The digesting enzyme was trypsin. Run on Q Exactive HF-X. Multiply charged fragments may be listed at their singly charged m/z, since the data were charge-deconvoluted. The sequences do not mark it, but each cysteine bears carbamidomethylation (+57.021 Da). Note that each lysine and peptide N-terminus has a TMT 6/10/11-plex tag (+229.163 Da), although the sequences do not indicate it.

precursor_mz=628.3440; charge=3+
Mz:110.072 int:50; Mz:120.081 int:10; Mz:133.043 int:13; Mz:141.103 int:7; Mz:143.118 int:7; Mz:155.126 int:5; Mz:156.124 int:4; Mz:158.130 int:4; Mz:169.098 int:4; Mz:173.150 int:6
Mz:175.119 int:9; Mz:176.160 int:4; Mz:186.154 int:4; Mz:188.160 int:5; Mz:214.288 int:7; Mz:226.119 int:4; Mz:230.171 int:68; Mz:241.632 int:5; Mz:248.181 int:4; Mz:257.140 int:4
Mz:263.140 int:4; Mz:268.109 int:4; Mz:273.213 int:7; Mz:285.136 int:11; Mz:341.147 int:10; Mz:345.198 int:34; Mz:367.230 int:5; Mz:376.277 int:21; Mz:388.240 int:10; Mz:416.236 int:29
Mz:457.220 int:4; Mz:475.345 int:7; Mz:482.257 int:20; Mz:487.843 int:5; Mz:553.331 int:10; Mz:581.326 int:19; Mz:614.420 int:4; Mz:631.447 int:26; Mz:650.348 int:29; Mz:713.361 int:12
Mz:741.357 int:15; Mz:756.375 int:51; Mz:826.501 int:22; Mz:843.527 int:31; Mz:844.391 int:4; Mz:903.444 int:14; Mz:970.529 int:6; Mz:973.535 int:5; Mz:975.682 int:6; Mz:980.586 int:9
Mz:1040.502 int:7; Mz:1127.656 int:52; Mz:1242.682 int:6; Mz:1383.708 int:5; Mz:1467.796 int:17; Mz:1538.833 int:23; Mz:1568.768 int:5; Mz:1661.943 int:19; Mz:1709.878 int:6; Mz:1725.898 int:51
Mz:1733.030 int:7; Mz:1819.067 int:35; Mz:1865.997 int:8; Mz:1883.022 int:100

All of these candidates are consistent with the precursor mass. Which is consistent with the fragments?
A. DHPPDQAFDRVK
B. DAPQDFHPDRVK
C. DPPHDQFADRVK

B; DAPQDFHPDRVK. Matching the b and y ions to the spectrum gives 7 for A, 14 for B and 5 for C.

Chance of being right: 0.99
Ion assignments: immonium H (110.072); immonium F (120.081); int AP-28 (141.103); int AP (169.098); int PQ (226.119); intact tag (230.171); int FH-28 (257.140); int FH (285.136); int PQD (341.147); b1 (345.198); y1 (376.277); a2 (388.240); b2 (416.236); y2 (475.345); y3-17 (614.420); y3 (631.447); b5 (756.375); y5-17 (826.501); y5 (843.527); b6 (903.444); y6 (980.586); b7 (1040.502); y7 (1127.656); y8 (1242.682); y10 (1467.796); y11 (1538.833); p (1883.022)